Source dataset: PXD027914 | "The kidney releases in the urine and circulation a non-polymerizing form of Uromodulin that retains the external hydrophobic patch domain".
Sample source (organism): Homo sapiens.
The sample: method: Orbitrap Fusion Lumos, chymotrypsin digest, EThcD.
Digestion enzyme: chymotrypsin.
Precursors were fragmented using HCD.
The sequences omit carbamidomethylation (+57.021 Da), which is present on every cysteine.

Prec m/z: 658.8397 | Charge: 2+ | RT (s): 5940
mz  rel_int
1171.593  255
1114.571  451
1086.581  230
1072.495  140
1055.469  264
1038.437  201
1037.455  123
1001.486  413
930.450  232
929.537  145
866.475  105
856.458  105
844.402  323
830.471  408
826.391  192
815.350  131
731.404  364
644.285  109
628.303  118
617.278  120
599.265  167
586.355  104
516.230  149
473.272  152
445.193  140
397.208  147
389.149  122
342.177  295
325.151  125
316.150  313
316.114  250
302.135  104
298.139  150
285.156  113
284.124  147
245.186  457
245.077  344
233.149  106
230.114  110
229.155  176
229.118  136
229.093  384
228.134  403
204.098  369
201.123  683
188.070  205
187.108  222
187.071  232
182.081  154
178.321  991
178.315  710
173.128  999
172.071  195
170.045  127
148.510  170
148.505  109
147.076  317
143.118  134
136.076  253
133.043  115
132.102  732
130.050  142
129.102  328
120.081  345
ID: SLDEATNLNGGLL
Match probability: 99%
Other candidates: none in contention
Monoisotopic mass: 1315.6620 Da; Mass error: +2.2 ppm; Backbone bonds with an ion: 9 of 12; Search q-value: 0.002; Protein: Inter-alpha-trypsin inhibitor heavy chain H1 (ITIH1, P19827); Position in protein: 363-375; Stretches of unproven order: S1-L2, N9-G11
Annotated peaks: 132.102 [y1] | 173.128 [a2] | 201.123 [b2] | 228.134 [internal-GGL] | 229.093 [internal-NGG] | 245.186 [y2] | 284.124 [internal-EAT-H2O] | 285.156 [internal-LNG] | 298.139 [b3-H2O] | 302.135 [internal-EAT] | 316.114 [internal-DEA] | 316.150 [b3] | 342.177 [internal-NLN] | 445.193 [b4] | 473.272 [y5] | 516.230 [b5] | 586.355 [y6] | 599.265 [b6-H2O] | 617.278 [b6] | 826.391 [b8-H2O] | 844.402 [b8] | 1055.469 [b11-NH3] | 1072.495 [b11]